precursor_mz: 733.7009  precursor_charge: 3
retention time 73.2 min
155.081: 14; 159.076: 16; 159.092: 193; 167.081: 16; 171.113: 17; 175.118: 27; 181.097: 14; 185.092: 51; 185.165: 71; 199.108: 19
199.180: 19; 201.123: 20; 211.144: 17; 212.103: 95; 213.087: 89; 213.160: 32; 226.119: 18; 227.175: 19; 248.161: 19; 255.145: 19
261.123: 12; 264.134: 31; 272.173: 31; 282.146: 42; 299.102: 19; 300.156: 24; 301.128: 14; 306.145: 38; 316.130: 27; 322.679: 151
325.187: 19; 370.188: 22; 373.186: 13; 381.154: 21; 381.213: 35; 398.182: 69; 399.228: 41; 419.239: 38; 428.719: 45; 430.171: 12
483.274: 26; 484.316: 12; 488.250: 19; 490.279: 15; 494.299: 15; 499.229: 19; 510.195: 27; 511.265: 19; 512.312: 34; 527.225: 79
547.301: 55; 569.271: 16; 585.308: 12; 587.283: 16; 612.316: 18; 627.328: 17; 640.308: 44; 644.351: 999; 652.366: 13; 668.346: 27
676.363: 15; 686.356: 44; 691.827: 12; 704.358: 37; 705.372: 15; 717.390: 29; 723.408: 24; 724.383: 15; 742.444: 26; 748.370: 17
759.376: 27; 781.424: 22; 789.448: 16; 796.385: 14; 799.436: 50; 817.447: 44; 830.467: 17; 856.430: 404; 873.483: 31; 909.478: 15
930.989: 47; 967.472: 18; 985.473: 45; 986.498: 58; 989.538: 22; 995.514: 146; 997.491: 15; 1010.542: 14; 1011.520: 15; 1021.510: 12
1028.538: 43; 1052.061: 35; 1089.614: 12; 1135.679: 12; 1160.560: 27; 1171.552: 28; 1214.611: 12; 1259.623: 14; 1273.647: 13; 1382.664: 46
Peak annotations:
- 175.118: y1
- 272.173: y2
- 419.239: y3
- 490.279: y4
- 547.301: y5
- 644.351: y6
- 322.679: y6^2
- 759.376: y7
- 856.430: y8
- 428.719: y8^2
- 985.473: y9
- 1171.552: y10
- 1382.664: y12
- 691.827: y12^2
- 748.370: y13^2
- 159.076: b2
- 306.145: b3
- 704.358: b7
- 817.447: b8
- 1028.538: b10
- 1214.611: b11
- 255.145: y2-17
- 627.328: y6-17
- 967.472: y9-18
- 587.283: b6-18
- 686.356: b7-18
- 799.436: b8-18
- 1010.542: b10-18
- 1011.520: b10-17
- 676.363: a7
- 789.448: a8
- 155.081: internal-PG
- 171.113: internal-PT-28
- 181.097: internal-PT-18
- 185.092: internal-PD-28
- 185.165: internal-VL-28
- 199.108: internal-PT
- 201.123: internal-TV
- 211.144: internal-LP
- 212.103: internal-PN
- 213.087: internal-PD
- 213.160: internal-VL
- 226.119: internal-PGA
- 282.146: internal-PTT-18
- 300.156: internal-PTT
- 301.128: internal-NW
- 316.130: internal-WE
- 325.187: internal-LPN
- 373.186: internal-PGAF
- 398.182: internal-PNW
- 430.171: internal-NWE
- 511.265: internal-LPNW
- 527.225: internal-PNWE
- 159.092: W immonium
Top hit: TGFPTTVLPNWEPDPGAFPR (secure)
Mods: none | Calculated monoisotopic mass: 2198.0797 Da | Share of listed intensity explained: 74% | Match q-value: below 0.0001

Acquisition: Organism(s): Maribacter sp. MAR_2009_72. Proteolytic enzyme: trypsin. Measured on Q Exactive HF (HCD).